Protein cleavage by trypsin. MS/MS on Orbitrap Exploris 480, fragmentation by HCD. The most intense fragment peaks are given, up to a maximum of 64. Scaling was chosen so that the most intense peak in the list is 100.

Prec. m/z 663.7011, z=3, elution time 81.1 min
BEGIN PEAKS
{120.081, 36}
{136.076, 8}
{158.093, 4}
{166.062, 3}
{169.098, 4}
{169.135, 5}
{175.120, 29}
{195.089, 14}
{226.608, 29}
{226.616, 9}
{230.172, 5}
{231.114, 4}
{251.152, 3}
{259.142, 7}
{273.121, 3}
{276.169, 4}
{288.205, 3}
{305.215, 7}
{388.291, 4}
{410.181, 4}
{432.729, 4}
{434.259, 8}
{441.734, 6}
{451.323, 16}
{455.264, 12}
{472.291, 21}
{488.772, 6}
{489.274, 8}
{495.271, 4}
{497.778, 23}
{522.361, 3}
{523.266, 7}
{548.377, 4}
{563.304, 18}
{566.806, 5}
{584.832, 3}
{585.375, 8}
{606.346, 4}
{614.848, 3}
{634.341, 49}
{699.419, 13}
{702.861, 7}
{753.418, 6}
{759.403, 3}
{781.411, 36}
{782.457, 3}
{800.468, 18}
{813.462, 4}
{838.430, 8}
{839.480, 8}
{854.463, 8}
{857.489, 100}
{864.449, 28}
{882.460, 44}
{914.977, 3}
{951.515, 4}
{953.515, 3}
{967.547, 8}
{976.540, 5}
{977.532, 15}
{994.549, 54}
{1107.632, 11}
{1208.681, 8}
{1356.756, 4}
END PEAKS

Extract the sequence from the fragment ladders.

The precursor ion (m/z 663.7011, charge 3+) has a neutral mass of 1988.081 Da.

y fragments, read from the C-terminus, starting with one water and one proton (19.018):
y1 175.120: +156.102 = R
y2 276.169: +101.049 = T
y4 472.291: +196.122 = possibly P + V (order not shown)
y5 585.375: +113.084 = L/I
y6 699.419: +114.044 = N
y7 800.468: +101.049 = T
y8 857.489: +57.021 = G
y9 994.549: +137.060 = H
y10 1107.632: +113.083 = L/I
y11 1208.681: +101.049 = T
Step from the final y ion to the whole peptide (MH+): 780.41 = a stretch that the mass alone does not identify

b series read N-terminus first; origin at a proton (1.007):
b1 434.259: +433.252 = E with the terminal +304.21
b2 563.304: +129.045 = E
b3 634.341: +71.037 = A
b4 781.411: +147.070 = F
b5 882.460: +101.049 = T

Combined: [+304.2071]-EEAFTLHGTNL[196.122]TR. These steps give only the mass of each gap. Leu and Ile weigh the same, so both are written L.

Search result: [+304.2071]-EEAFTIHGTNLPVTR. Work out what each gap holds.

PV accounts for the 196.122 gap (calc. 196.121).
The whole peptide comes to 1988.065 Da, against 1988.081 measured.

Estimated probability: 99%
Peaks accounted for:
- y8, 857.489
- y9, 994.549
- b3, 634.341
- b5, 882.460
- Imm-F, 120.081
- b4, 781.411
- y1, 175.120
- b5-H2O, 864.449
- y9^2, 497.778
- y4, 472.291
- b2, 563.304
- y7, 800.468
- b6-H2O, 977.532
- HG internal, 195.089
- y6, 699.419
- y4-NH3, 455.264
- y10, 1107.632
- b1, 434.259
- a5, 854.463
- y11, 1208.681
- y5, 585.375
- y8-H2O, 839.480
- b10^2, 702.861
- whole tag, 305.215
- y2-NH3, 259.142
- a4, 753.418
- y9-H2O^2, 488.772
- b7^2, 566.806
- y9-H2O, 976.540
- HGTN internal, 410.181
- y2, 276.169
- y1-NH3, 158.093
- a3, 606.346
- GTN internal, 273.121
- b11^2, 759.403
- y7-H2O, 782.457
- IH internal, 251.152